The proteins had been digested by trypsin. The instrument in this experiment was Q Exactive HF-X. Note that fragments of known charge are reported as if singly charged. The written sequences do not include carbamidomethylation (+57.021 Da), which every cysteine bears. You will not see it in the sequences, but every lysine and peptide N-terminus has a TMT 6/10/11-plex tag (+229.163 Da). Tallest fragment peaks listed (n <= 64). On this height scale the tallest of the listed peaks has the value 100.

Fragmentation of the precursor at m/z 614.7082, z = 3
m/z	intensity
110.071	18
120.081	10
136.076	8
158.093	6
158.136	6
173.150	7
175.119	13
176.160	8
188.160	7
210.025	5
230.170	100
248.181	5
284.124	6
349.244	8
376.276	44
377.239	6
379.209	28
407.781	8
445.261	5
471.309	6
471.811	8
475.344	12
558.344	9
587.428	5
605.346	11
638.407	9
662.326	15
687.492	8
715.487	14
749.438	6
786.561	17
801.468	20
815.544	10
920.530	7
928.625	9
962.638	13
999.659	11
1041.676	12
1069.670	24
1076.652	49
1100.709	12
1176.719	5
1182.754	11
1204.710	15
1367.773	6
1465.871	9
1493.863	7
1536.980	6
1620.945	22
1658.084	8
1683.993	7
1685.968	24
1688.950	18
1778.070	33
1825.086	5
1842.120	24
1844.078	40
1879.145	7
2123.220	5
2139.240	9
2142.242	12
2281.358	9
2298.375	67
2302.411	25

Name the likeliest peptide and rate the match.
KQVFDQYVK
Conf.: confident

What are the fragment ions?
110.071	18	?
120.081	10	immonium F
136.076	8	immonium Y
158.093	6	?
158.136	6	?
173.150	7	?
175.119	13	?
176.160	8	?
188.160	7	?
210.025	5	?
230.170	100	cleaved tag
248.181	5	?
284.124	6	?
349.244	8	b2-H2O++
376.276	44	y1+
377.239	6	?
379.209	28	?
407.781	8	b3++
445.261	5	?
471.309	6	?
471.811	8	?
475.344	12	y2+
558.344	9	?
587.428	5	b1+
605.346	11	?
638.407	9	y3+
662.326	15	?
687.492	8	a2+
715.487	14	b2+
749.438	6	y4-NH3+
786.561	17	a3+
801.468	20	?
815.544	10	?
920.530	7	?
928.625	9	?
962.638	13	?
999.659	11	?
1041.676	12	?
1069.670	24	?
1076.652	49	b5+
1100.709	12	?
1176.719	5	a6+
1182.754	11	?
1204.710	15	b6+
1367.773	6	b7+
1465.871	9	?
1493.863	7	?
1536.980	6	?
1620.945	22	?
1658.084	8	?
1683.993	7	?
1685.968	24	?
1688.950	18	?
1778.070	33	?
1825.086	5	?
1842.120	24	precursor+
1844.078	40	?
1879.145	7	?
2123.220	5	?
2139.240	9	?
2142.242	12	?
2281.358	9	?
2298.375	67	?
2302.411	25	?

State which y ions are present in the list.
y1, y2 and y3.

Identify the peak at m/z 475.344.
At m/z 475.344: y2+, corresponding to the last 2 residues (VK), charge 1+.

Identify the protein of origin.
Transcription elongation regulator 1 (TCERG1, O14776), residues 703 to 711.

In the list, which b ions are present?
b1, b2, b3, b5, b6 and b7.